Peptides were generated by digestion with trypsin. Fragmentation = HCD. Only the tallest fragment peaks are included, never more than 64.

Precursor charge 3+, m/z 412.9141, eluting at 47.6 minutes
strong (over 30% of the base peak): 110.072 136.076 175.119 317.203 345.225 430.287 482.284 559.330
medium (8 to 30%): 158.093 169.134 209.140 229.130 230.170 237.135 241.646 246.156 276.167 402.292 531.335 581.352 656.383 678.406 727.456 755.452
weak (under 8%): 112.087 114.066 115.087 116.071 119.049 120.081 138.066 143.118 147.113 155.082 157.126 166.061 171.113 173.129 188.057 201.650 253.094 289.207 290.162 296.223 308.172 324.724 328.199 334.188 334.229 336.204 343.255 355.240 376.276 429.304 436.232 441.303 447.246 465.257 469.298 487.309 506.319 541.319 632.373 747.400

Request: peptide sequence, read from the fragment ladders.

Precursor neutral mass is 1235.720 Da (m/z 412.9141, charge state 3+).

y ions in order from the C-terminus, measured from water plus a proton (19.018):
y1 175.119: +156.101 = R
y2 246.156: +71.037 = A
y3 345.225: +99.069 = V
y4 482.284: +137.059 = H
y5 581.352: +99.068 = V
y6 678.406: +97.054 = P
Delta (MH+ - last y): 558.32 = residues left unassigned

Starting from a proton (1.007), the b series reads from the N-terminus:
b1 317.203: +316.196 = S with the terminal +229.16
b2 430.287: +113.084 = L/I
b3 559.330: +129.043 = E
b4 656.383: +97.053 = P
b5 755.452: +99.069 = V

The matched peptide is [TMT6plex]-SIEPVHVAR, calculated mass 1235.719 Da. Telling L from I takes more than these masses.

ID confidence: high
Annotation:
- y1, 175.119
- y2, 246.156
- y3, 345.225
- y4, 482.284
- y4^2, 241.646
- y5, 581.352
- y6, 678.406
- b1, 317.203
- b2, 430.287
- b3, 559.330
- b4, 656.383
- b5, 755.452
- y1-NH3, 158.093
- y2-NH3, 229.130
- y3-NH3, 328.199
- y4-NH3, 465.257
- b3-H2O, 541.319
- a1, 289.207
- a2, 402.292
- a3, 531.335
- a5, 727.456
- int. VA-CO, 143.118
- int. VA, 171.113
- int. VH-CO, 209.140
- int. VH, 237.135
- int. HVA, 308.172
- int. PVH, 334.188
- int. VHV, 336.204
- imm H, 110.072
- imm R-NH3, 112.087
- cleaved tag, 230.170